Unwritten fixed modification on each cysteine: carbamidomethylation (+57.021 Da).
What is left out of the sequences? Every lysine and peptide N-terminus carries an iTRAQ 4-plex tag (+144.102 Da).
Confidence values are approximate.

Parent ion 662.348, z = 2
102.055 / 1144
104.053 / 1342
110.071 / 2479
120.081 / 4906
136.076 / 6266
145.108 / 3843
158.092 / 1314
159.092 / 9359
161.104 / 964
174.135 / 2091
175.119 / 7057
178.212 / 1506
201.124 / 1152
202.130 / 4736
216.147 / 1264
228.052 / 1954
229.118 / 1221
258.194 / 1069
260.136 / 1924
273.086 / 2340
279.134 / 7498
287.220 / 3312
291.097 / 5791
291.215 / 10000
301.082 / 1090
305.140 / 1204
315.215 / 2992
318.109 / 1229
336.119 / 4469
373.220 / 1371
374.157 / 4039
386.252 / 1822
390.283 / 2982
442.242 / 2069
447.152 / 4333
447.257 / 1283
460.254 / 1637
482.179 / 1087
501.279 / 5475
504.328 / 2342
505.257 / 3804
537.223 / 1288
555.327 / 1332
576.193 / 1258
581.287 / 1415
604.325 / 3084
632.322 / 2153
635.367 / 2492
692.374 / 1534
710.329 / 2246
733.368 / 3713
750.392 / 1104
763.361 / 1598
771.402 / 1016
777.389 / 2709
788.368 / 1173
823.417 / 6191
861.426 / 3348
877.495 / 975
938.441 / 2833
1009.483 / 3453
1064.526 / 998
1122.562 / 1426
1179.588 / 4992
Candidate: GIADMMVSSIR
Conf.: 99%
Not ruled out: none
Intensity explained: 32%
Protein: Phosducin-like protein 2 (Pdcl2, Q78Y63)
Position in protein: 213-223
Organism: Mus musculus
Precursor neutral mass: 1322.681 Da
Residues whose order the peaks leave open: V7-I10
Labelled peaks: M immonium 104.053; whole tag 145.108; y1-NH3 158.092; a1 174.135; y1 175.119; b1 202.130; a2 287.220; b2 315.215; ADM internal 318.109; b3 386.252; b4 501.279; a5 604.325; b5 632.322; y6 692.374; b6 763.361; y7 823.417; y8 938.441; y9 1009.483; y10 1122.562

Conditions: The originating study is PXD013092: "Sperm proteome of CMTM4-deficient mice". organism=Mus musculus. Sample details: material: sperm; itraq mix: Cmtm4 knockout and wild type. Proteins were subjected to digestion with trypsin. For these measurements the instrument was Q Exactive.